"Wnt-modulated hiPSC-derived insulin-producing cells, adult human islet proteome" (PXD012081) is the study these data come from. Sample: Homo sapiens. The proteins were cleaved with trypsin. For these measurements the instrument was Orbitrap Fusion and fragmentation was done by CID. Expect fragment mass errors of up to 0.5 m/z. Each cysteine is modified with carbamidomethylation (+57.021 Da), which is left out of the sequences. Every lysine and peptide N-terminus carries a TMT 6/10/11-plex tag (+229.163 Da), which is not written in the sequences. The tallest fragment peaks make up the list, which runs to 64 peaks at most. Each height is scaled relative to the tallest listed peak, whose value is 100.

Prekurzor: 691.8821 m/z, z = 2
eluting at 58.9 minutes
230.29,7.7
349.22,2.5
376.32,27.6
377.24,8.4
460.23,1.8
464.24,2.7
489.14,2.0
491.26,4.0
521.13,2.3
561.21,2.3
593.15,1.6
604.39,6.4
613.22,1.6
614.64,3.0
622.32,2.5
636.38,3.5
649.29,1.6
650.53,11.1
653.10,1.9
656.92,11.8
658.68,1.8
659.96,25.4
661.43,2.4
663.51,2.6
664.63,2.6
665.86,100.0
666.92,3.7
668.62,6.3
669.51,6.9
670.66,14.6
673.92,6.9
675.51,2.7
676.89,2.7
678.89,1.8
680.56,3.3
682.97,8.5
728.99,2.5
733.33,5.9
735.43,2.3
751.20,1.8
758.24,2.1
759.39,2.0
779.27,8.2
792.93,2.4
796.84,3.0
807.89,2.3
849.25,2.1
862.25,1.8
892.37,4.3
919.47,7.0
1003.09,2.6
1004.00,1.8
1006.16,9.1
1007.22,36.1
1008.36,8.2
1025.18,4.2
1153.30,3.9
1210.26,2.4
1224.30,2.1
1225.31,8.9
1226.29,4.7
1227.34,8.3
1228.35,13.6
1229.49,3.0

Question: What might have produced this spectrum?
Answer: FSGEELDK (confidence 99%)

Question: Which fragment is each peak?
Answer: a1 349.22; y1 376.32; b2 464.24; y2 491.26; b3 521.13; y3 604.39; a4 622.32; b4 650.53; p-H2O++ 682.97; y4 733.33; b5 779.27; b6 892.37; y6 919.47; b7 1007.22; b7 13C 1008.36

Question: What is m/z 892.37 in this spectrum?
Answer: Identity of m/z 892.37: b6 - the first 6 residues (FSGEEL), charge 1+.

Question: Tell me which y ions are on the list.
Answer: y1, y2, y3, y4 and y6.

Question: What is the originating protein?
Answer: Alpha-2-macroglobulin receptor-associated protein (LRPAP1, P30533), residues 164 to 171.